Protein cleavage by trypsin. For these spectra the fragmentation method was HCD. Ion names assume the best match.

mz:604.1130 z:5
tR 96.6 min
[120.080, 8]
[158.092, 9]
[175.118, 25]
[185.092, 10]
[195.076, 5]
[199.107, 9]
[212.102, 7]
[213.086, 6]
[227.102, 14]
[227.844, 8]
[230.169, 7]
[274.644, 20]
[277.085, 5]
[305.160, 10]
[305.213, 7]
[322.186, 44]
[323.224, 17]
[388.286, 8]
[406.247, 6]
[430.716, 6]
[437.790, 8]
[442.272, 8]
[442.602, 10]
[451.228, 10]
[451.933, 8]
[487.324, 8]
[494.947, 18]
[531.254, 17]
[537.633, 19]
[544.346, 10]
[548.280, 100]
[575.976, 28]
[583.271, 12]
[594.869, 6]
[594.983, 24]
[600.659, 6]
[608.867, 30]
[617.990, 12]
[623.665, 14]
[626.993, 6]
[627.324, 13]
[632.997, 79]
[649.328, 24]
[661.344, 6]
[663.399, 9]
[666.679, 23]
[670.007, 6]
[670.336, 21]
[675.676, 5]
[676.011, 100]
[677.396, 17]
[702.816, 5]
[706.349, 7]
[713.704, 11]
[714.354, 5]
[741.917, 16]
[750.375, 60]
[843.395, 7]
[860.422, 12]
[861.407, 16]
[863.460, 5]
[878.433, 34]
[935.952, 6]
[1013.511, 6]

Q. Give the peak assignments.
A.
* 175.118 = y1
* 322.186 = y2
* 451.228 = y3
* 548.280 = y4
* 274.644 = y4(2+)
* 649.328 = y5
* 750.375 = y6
* 878.433 = y7
* 442.272 = b1
* 437.790 = b2(2+)
* 487.324 = b3(2+)
* 544.346 = b4(2+)
* 608.867 = b5(2+)
* 406.247 = b5(3+)
* 677.396 = b6(2+)
* 451.933 = b6(3+)
* 741.917 = b7(2+)
* 494.947 = b7(3+)
* 537.633 = b8(3+)
* 863.460 = b9(2+)
* 575.976 = b9(3+)
* 594.983 = b10(3+)
* 632.997 = b11(3+)
* 1013.511 = b12(2+)
* 676.011 = b12(3+)
* 713.704 = b13(3+)
* 158.092 = y1-NH3
* 305.160 = y2-NH3
* 531.254 = y4-NH3
* 860.422 = y7-H2O
* 861.407 = y7-NH3
* 430.716 = y7-H2O(2+)
* 199.107 = internal-TP
* 227.102 = internal-PE
* 120.080 = immonium F
* 305.213 = cleaved tag

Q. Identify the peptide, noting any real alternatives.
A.
1) [TMTpro]-HK[TMTpro]VNEHEQDGNELQTTPEFR, almost certain

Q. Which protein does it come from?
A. Protein CUSTOS (CUSTOS, Q96C57), residues 64 to 83.

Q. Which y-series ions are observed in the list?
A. y1, y2, y3, y4, y5, y6 and y7.

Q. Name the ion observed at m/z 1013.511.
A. m/z 1013.511: b12(2+), the first 12 residues (HKVNEHEQDGNE), charge 2+.

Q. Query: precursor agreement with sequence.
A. -0.3 ppm, based on a calculated m/z of 604.1132.